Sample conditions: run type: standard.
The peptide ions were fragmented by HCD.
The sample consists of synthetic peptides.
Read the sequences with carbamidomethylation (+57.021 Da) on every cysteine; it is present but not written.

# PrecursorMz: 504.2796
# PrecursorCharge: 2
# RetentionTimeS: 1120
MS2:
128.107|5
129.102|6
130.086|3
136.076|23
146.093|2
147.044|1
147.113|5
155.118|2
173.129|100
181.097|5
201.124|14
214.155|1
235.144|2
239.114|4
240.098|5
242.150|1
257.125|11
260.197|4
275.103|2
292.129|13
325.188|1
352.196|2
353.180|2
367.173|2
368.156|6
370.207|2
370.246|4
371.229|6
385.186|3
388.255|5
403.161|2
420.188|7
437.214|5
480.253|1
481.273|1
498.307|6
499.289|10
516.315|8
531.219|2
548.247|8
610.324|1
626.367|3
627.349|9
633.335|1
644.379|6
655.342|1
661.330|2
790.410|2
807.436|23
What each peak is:
| m/z | ion |
|---|---|
| 147.11 | y1 +K |
| 260.20 | y2 +I |
| 388.26 | y3 +Q |
| 516.32 | y4 +Q |
| 644.38 | y5 +Q |
| 807.44 | y6 +Y |
| 201.12 | b2 +TV |
| 129.10 | y1-H2O |
| 130.09 | y1-NH3 |
| 370.25 | y3-H2O |
| 371.23 | y3-NH3 |
| 498.31 | y4-H2O |
| 499.29 | y4-NH3 |
| 627.35 | y5-NH3 |
| 790.41 | y6-NH3 |
| 173.13 | a2 |
| 214.16 | int(QI-CO) |
| 242.15 | int(QI) |
| 257.13 | int(QQ) |
| 292.13 | int(YQ) |
| 370.21 | int(QQI) |
| 385.19 | int(QQQ) |
| 420.19 | int(YQQ) |
| 548.25 | int(YQQQ) |
| 136.08 | immonium Y |
Proposed peptide: TVYQQQIK
Assignment confidence: 0.99
Competing matches: -
Formula: C45H74N12O14
Calculated mass: 1006.5447 Da
Matched intensity: 82%
Cleavages seen: 6 of 7
Order taken from the database: T1-V2